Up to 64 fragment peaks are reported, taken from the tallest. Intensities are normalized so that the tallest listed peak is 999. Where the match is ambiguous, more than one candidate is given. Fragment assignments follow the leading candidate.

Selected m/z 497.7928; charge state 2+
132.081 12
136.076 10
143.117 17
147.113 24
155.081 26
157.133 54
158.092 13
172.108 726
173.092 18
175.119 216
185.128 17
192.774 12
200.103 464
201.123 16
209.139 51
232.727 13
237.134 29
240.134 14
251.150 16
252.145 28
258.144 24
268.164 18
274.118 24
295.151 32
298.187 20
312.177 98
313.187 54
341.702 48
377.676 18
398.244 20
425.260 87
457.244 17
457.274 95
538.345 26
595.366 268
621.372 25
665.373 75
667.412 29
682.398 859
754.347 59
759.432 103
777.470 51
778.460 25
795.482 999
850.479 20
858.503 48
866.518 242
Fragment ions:
- 175.119: y1 +R
- 312.177: y2 +H
- 425.260: y3 +L
- 538.345: y4 +L
- 595.366: y5 +G
- 298.187: y5^2+
- 682.398: y6 +S
- 341.702: y6^2+
- 795.482: y7 +L
- 398.244: y7^2+
- 866.518: y8 +A
- 200.103: b2 +(cam)-AA
- 313.187: b3 +L
- 457.244: b5 +SG
- 158.092: y1-NH3
- 295.151: y2-NH3
- 665.373: y6-NH3
- 777.470: y7-H2O
- 778.460: y7-NH3
- 172.108: a2
- 157.133: internal AL-CO
- 185.128: internal AL
- 201.123: internal LS
- 240.134: internal LSG-H2O
- 251.150: internal LH
- 258.144: internal LSG
Candidates, best first: {"(cam)-AALSGLLHR": "80%", "none of these": "20%"}

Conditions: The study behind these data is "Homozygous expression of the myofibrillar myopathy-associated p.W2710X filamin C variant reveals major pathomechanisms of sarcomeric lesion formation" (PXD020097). The material is from Mus musculus. Sample details: material: soleus muscle fiber sarcoplasm, laser-microdissected; extract: tryptic digest. Enzyme: trypsin. MS/MS acquired on Q Exactive.